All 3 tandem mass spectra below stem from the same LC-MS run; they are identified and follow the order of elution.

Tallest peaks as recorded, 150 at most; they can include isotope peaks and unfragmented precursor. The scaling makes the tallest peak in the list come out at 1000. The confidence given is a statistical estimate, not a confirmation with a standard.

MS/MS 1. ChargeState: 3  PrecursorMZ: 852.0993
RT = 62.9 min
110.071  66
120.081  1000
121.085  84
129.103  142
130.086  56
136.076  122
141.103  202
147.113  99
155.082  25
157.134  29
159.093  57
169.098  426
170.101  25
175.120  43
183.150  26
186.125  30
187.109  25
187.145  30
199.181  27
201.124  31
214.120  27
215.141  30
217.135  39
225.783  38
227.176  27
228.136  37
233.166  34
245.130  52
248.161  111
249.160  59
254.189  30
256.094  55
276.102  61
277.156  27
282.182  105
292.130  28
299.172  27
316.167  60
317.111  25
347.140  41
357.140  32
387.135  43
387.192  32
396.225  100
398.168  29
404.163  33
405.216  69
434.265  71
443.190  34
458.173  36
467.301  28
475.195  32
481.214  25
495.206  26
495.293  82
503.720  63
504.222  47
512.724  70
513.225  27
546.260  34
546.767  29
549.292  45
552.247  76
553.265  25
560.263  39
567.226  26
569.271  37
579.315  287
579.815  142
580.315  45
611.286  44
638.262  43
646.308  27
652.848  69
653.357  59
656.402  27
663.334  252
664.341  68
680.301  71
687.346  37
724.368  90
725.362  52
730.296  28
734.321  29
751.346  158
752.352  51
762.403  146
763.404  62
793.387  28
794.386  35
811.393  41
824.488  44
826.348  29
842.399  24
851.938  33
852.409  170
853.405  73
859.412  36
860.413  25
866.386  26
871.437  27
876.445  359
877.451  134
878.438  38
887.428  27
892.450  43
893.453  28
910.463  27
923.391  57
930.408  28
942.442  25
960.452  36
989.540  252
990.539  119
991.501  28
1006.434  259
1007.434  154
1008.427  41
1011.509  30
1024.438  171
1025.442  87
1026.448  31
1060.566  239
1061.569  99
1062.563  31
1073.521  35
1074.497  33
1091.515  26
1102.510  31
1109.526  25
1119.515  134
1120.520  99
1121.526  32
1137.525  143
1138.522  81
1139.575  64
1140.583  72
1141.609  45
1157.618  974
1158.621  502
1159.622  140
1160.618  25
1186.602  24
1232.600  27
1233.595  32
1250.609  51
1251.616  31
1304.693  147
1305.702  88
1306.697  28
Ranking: {"LYQM[Oxidation]QAN[Deamidated]GTLLFPAINVNDSVTK": "95%"}
Peak assignments: y1 147.113, y2 248.161, y4 434.265, y5 549.292, y6 663.334, y7 762.403, y8 876.445, y9 989.540, y10 1060.566, y11 1157.618, y11++ 579.315, y12 1304.693, y12++ 652.848, y21++ 1139.575, b2 277.156, b3 405.216, b4 552.247, b5 680.301, b6 751.346, b7 866.386, b8 923.391, b9 1024.438, b10 1137.525, b11 1250.609, y1-H2O 129.103, y1-NH3 130.086, y6-NH3 646.308, y8-NH3 859.412, y11-NH3 1140.583, b6-CH4SO 687.346, b6-NH3 734.321, b9-H2O 1006.434, b10-H2O 1119.515, b11-H2O 1232.600, b11-NH3 1233.595, a2 249.160, a10 1109.526, int. PA-CO 141.103, int. PA 169.098, int. NV-CO 186.125, int. SV 187.109, int. TL-CO 187.145, int. LL-CO 199.181, int. VT 201.124, int. NV 214.120, int. TL 215.141, int. FP-CO 217.135, int. LL 227.176, int. IN 228.136, int. FP 245.130, int. QM[Oxidation] 276.102, int. PAI 282.182, int. YQ 292.130, int. AIN 299.172, int. FPA 316.167, int. NDS 317.111, int. M[Oxidation]QA 347.140, int. N[Deamidated]GTL 387.192, int. PAIN 396.225, int. QM[Oxidation]Q 404.163, int. NVND 443.190, int. QM[Oxidation]QA 475.195, int. PAINV 495.293, int. YQM[Oxidation]Q 567.226, immonium F 120.081, immonium Y 136.076, immonium F isotope 121.085, int. PA isotope 170.101, y11++ isotope 579.815, y11++ 2nd isotope 580.315, y6 isotope 664.341, b6 isotope 752.352, y7 isotope 763.404, y8-NH3 isotope 860.413, y8 isotope 877.451, y9 isotope 990.539, b9-H2O isotope 1007.434, b9 isotope 1025.442, b9 2nd isotope 1026.448, y10 isotope 1061.569, y10 2nd isotope 1062.563, b10-H2O isotope 1120.520, b10-H2O 2nd isotope 1121.526, b10 isotope 1138.522, y11 isotope 1158.621, y11 2nd isotope 1159.622, y11 3rd isotope 1160.618, b11 isotope 1251.616, y12 isotope 1305.702, y12 2nd isotope 1306.697

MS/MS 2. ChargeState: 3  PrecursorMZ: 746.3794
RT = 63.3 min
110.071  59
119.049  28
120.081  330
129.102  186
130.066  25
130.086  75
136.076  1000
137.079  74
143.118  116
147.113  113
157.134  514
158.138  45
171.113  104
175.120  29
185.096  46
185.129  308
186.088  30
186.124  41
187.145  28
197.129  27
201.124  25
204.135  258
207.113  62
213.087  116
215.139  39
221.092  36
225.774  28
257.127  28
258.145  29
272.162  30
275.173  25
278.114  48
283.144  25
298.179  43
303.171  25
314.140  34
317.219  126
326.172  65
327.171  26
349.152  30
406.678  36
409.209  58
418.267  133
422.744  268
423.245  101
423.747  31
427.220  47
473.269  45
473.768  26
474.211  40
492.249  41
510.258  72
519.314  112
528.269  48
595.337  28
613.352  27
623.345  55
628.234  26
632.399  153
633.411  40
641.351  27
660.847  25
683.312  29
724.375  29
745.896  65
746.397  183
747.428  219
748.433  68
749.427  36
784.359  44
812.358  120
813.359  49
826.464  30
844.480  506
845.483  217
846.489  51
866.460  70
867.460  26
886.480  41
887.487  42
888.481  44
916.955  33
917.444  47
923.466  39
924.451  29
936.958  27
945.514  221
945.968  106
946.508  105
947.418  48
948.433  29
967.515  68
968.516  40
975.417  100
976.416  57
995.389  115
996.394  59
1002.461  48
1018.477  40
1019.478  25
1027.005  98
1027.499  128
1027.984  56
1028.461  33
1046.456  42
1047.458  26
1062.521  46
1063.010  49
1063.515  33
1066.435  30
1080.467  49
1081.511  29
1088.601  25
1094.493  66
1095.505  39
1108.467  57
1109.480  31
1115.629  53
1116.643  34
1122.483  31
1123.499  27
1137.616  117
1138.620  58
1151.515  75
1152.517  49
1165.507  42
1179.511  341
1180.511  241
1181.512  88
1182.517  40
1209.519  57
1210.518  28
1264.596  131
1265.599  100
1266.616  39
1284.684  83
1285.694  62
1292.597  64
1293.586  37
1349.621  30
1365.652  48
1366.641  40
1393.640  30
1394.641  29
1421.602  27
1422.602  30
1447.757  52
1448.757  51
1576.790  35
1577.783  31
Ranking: {"LAYGGAQEYFGITPDLTTLGK plus a sodium ion in place of a proton (+21.982 Da), site not determined": "90%"}
Peak assignments: y1 147.113, y2 204.135, y3 317.219, y4 418.267, y5 519.314, y6 632.399, y8 844.480, y8++ 422.744, y9++ 473.269, y11 1115.629, y14 1576.790, y17++ 916.955, y19++ 1027.005, y20++ 1062.521, b2 185.129, b8 812.358, b9 975.417, b10 1122.483, b11 1179.511, b12 1292.597, b13 1393.640, y1-H2O 129.102, y1-NH3 130.086, y2-H2O 186.124, y4-NH3++ 201.124, y8-H2O 826.464, y12-NH3++ 623.345, y18-NH3++ 936.958, y19-NH3++ 1018.477, a2 157.134, a8 784.359, a10 1094.493, a11 1151.515, a12 1264.596, a13 1365.652, int. GI-CO 143.118, int. GI 171.113, int. GGA 186.088, int. IT-CO 187.145, int. IT-H2O 197.129, int. PD 213.087, int. IT 215.139, int. YG 221.092, int. GAQ 257.127, int. GIT 272.162, int. YGG 278.114, int. PDL 326.172, int. AYGG 349.152, int. ITPD 427.220, int. PDLTT 528.269, int. PDLTTL 641.351, immonium F 120.081, immonium Y 136.076, immonium Y isotope 137.079, a2 isotope 158.138, y8++ isotope 423.245, y8++ 2nd isotope 423.747, y9++ isotope 473.768, b8 isotope 813.359, y8 isotope 845.483, y8 2nd isotope 846.489, b9 isotope 976.416, y19++ isotope 1027.499, a10 isotope 1095.505, a11 isotope 1152.517, b11 isotope 1180.511, b11 2nd isotope 1181.512, b11 3rd isotope 1182.517, a12 isotope 1265.599, b13 isotope 1394.641, y14 isotope 1577.783

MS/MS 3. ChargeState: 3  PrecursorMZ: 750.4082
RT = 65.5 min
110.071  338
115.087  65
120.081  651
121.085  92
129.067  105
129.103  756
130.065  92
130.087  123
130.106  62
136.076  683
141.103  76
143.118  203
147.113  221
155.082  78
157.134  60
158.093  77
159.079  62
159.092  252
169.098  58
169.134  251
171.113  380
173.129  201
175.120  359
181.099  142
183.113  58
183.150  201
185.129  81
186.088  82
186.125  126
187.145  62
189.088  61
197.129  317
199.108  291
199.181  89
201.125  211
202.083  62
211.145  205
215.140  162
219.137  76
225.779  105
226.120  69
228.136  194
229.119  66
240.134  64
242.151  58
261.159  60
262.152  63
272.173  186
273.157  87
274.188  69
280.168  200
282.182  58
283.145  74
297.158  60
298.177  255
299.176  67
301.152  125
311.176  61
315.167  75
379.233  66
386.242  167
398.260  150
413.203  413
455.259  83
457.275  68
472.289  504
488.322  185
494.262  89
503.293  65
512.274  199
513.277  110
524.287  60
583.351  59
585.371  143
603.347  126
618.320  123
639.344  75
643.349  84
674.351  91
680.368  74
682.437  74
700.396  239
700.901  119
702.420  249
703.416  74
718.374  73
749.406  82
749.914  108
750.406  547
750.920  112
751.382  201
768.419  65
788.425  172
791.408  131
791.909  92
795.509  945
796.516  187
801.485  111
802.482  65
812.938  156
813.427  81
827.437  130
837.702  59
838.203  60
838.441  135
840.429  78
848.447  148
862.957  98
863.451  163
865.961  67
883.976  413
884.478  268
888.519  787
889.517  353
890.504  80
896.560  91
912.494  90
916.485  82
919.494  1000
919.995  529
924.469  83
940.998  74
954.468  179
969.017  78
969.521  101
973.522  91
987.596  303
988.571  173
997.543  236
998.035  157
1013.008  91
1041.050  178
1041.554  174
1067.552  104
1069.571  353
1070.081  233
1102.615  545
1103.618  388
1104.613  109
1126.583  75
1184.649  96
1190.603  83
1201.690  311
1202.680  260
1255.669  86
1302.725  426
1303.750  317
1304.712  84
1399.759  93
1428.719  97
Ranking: {"LTGMAFRVPTADVSVVDLTVR as its M+2 isotope": "99%"}
Peak assignments: y1 175.120, y2 274.188, y4 488.322, y5 603.347, y6 702.420, y7 801.485, y8 888.519, y9 987.596, y10 1102.615, b2 215.140, b9 973.522, b13++ 680.368, y1-NH3 158.093, b2-H2O 197.129, b14-H2O 1428.719, a2 187.145, int. VPT-H2O 280.168, int. VPT 298.177, immonium F 120.081, immonium F isotope 121.085, y7 isotope 802.482, y8 isotope 889.517, y10 isotope 1103.618, y10 2nd isotope 1104.613

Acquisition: Enzyme: trypsin. Fragmentation was done with HCD.